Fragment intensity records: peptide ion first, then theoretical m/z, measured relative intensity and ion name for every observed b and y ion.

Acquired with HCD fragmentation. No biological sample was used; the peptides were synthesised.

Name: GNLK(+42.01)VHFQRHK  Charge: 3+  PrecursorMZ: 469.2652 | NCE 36
147.113 140 y1
172.072 539 b2
228.134 30 b4²⁺
284.172 70 y2
285.156 140 b3
358.204 70 y5²⁺
419.732 30 b7²⁺
426.733 789 y6²⁺
440.273 90 y3
476.267 450 y7²⁺
561.320 509 y8²⁺
561.812 300 b9²⁺
568.331 370 y4
617.862 200 y9²⁺
715.400 999 y5
838.457 50 b7
852.459 470 y6
951.527 220 y7

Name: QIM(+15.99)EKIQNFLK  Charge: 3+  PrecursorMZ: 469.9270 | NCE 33
147.113 999 y1
242.150 166 b2
260.197 402 y2
261.158 69 y4²⁺
380.207 28 b6²⁺
381.729 55 y6²⁺
389.185 14 b3
407.265 222 y3
444.236 28 b7²⁺
445.777 319 y7²⁺
510.298 222 y8²⁺
521.308 527 y4
583.816 763 y9²⁺
640.358 278 y10²⁺
649.367 569 y5
762.451 527 y6
1019.588 55 y8

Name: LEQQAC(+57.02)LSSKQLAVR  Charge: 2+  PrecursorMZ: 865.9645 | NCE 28
175.119 200 y1
243.134 140 b2
274.187 60 y2
345.224 190 y3
371.193 260 b3
458.309 120 y4
499.251 170 b4
570.288 220 b5
581.324 50 y10²⁺
586.367 230 y5
616.843 90 y11²⁺
680.872 320 y12²⁺
714.462 150 y6
730.319 50 b6
744.901 999 y13²⁺
801.494 210 y7
809.422 250 y14²⁺
843.403 140 b7
888.526 659 y8
930.435 40 b8
1001.610 440 y9
1161.641 819 y10
1232.678 619 y11
1360.737 230 y12
1386.705 40 b12
1488.795 40 y13

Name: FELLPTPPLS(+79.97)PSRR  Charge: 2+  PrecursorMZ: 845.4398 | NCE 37
175.119 130 y1
277.118 999 b2
331.220 20 y2
390.202 470 b3
495.250 170 y8²⁺
503.286 40 b4
515.305 100 y4
594.300 20 y10²⁺
701.387 30 b6
989.493 70 y8
1187.593 130 y10

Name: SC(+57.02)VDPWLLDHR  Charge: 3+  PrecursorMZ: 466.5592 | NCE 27
175.119 90 y1
248.070 420 b2
270.648 90 y4²⁺
312.178 689 y2
327.190 90 y5²⁺
347.138 40 b3
420.230 40 y6²⁺
427.205 170 y3
462.165 60 b4
468.756 999 y7²⁺
526.270 260 y8²⁺
540.289 500 y4
559.218 60 b5
575.804 240 y9²⁺
653.373 410 y5
655.819 40 y10²⁺
745.297 160 b6
839.452 100 y6
858.381 50 b7
936.505 120 y7
1051.532 40 y8

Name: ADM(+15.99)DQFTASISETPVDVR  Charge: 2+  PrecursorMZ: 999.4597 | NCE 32
175.119 150 y1
274.187 999 y2
334.107 140 b3
389.214 120 y3
449.134 200 b4
577.192 180 b5
585.336 699 y5
686.383 390 y6
724.261 150 b6
815.426 160 y7
825.308 90 b7
896.345 70 b8
902.458 939 y8
983.378 20 b9
1015.542 370 y9
1102.574 819 y10
1173.611 649 y11
1274.659 789 y12
1421.727 430 y13
1549.786 20 y14
1664.813 20 y15

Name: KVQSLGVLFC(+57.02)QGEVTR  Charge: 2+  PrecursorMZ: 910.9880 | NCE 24
175.119 110 y1
276.167 30 y2
356.229 120 b3
375.235 70 y3
443.261 110 b4
556.345 400 b5
561.299 130 y5
613.367 60 b6
689.358 60 y6
712.435 500 b7
797.406 280 y14²⁺
825.519 280 b8
846.941 60 y15²⁺
849.388 320 y7
972.588 160 b9
996.457 569 y8
1109.541 749 y9
1208.609 230 y10
1265.631 999 y11
1378.715 190 y12
1446.741 60 b13
1465.747 430 y13
1593.805 170 y14
1692.874 40 y15

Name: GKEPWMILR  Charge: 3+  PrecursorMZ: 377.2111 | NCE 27
175.119 250 y1
186.124 120 b2
201.147 40 y3²⁺
266.667 20 y4²⁺
288.203 460 y2
299.653 60 b5²⁺
315.166 100 b3
401.287 999 y3
408.233 10 y6²⁺
412.219 90 b4
532.328 709 y4
598.298 180 b5
718.407 30 y5
729.339 60 b6